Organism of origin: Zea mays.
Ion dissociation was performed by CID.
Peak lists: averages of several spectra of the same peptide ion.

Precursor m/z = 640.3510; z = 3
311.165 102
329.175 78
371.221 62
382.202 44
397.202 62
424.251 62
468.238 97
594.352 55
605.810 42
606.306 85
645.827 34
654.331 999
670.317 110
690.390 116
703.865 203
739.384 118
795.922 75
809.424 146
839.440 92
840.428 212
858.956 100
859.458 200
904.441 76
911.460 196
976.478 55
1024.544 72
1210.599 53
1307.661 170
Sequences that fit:
1) GALSIAVPGEIAGLHEAWK: 0.99
Modified residues: none | Molecular formula: C88H139N23O25 | Backbone bonds with an ion: 10 of 18
Fragment ions: y12 2+ 654.331, y7 840.428, y13 2+ 703.865, y8 911.460, y12 1307.661, y14 2+ 739.384, y5 670.317, b4-H2O 311.165, internal-PGEIA 468.238, y16 2+ 839.440, b4 329.175, y15 2+ 795.922, y9 1024.544, internal-PGEI 397.202, b5-H2O 424.251, internal-SIAV 371.221, b7-H2O 594.352, y11 1210.599, y11 2+ 605.810, y12-NH3 2+ 645.827